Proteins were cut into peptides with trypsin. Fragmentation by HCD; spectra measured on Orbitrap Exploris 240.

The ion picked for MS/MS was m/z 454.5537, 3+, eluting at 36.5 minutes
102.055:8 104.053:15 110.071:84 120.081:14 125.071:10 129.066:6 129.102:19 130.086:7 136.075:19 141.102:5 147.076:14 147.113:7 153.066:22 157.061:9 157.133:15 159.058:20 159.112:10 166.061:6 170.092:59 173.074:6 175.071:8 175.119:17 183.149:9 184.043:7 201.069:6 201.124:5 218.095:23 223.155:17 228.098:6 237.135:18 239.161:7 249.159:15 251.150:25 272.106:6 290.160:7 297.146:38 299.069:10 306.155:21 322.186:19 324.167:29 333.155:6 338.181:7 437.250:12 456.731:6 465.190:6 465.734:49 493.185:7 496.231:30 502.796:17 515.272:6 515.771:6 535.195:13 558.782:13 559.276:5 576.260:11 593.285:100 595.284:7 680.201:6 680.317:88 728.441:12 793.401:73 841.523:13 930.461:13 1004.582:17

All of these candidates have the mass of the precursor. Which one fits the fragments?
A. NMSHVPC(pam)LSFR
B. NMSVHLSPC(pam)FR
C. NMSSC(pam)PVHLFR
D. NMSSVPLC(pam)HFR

B - NMSVHLSPC(pam)FR.

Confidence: fairly high
Labelled peaks: 175.119 = y1; 322.186 = y2; 496.231 = y3; 593.285 = y4; 297.146 = y4^2; 680.317 = y5; 793.401 = y6; 930.461 = y7; 465.734 = y7^2; 515.272 = y8^2; 558.782 = y9^2; 576.260 = y4-17; 456.731 = y7-18^2; 333.155 = b6-17^2; 218.095 = a2; 201.124 = int LS; 223.155 = int HL-28; 237.135 = int VH; 251.150 = int HL; 272.106 = int PC(pam); 306.155 = int SVH-18; 324.167 = int SVH; 338.181 = int HLS; 437.250 = int SVHL; 104.053 = immonium M; 110.071 = immonium H; 120.081 = immonium F; 515.771 = y8^2+i